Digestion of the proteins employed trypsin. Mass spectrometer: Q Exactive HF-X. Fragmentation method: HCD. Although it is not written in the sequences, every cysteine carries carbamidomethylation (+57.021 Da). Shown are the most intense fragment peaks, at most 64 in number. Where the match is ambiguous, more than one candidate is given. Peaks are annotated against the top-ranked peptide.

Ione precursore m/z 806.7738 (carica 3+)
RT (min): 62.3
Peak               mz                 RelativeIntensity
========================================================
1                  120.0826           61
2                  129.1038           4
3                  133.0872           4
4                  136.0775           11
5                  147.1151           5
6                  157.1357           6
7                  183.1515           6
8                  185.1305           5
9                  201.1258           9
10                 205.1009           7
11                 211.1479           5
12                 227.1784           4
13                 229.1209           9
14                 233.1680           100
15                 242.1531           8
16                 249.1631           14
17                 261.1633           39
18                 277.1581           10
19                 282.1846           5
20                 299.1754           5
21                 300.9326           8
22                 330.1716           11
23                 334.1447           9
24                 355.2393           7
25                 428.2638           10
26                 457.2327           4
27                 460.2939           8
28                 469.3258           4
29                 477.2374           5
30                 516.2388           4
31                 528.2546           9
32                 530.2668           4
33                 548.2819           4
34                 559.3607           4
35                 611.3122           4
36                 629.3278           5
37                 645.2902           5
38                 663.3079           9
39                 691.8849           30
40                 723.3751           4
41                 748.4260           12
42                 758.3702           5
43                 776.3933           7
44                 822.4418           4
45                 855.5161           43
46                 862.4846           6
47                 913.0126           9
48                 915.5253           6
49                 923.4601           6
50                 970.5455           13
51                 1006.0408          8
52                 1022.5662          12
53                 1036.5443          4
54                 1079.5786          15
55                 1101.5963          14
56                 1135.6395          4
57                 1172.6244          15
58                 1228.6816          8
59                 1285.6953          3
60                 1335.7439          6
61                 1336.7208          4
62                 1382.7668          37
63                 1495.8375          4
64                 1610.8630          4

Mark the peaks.
147.1151 = y1 | 460.2939 = y4 | 559.3607 = y5 | 855.5161 = y8 | 428.2638 = y8^2+ | 970.5455 = y9 | 1101.5963 = y10 | 1172.6244 = y11 | 1285.6953 = y12 | 1382.7668 = y13 | 691.8849 = y13^2+ | 1495.8375 = y14 | 748.4260 = y14^2+ | 1610.8630 = y15 | 862.4846 = y16^2+ | 913.0126 = y17^2+ | 1006.0408 = y19^2+ | 1079.5786 = y20^2+ | 261.1633 = b2 | 923.4601 = b8 | 1036.5443 = b9 | 129.1038 = y1-H2O | 1228.6816 = b11-H2O | 233.1680 = a2 | 157.1357 = internal-IA-CO | 183.1515 = internal-LP-CO | 185.1305 = internal-IA | 201.1258 = internal-LD-CO | 205.1009 = internal-FG | 211.1479 = internal-LP | 229.1209 = internal-LD | 282.1846 = internal-PIA | 299.1754 = internal-AQV | 330.1716 = internal-TLD | 334.1447 = internal-FGE | 528.2546 = internal-PIAMD | 120.0826 = imm F

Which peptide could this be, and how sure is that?
- FIFGETLDLPIAMDPAQVANKK | 0.99

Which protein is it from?
Penicillin-binding protein (CKN69_01585, A0A7Z8D0D1, Carnobacterium divergens), residues 508 to 529; number of other genes with the same peptide: 1.

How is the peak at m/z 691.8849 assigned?
The identity of the m/z 691.8849 peak is y13^2+: the last 13 residues (PIAMDPAQVANKK), charge 2+.

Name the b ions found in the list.
b2, b8 and b9.